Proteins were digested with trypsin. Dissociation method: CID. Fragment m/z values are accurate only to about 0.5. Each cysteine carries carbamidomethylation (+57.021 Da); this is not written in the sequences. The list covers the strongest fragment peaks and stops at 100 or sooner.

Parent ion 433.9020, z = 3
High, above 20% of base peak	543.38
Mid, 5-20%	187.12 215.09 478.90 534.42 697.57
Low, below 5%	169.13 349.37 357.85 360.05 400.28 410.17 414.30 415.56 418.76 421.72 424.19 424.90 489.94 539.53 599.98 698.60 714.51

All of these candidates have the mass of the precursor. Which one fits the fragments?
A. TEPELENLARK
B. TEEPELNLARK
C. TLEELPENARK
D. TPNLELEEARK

TLEELPENARK, option C.

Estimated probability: 0.99
Fragment ions:
* 543.38 = y9^2
* 187.12 = a2
* 534.42 = y9-H2O^2
* 478.90 = y8^2
* 215.09 = b2
* 599.98 = y10^2
* 357.85 = y6^2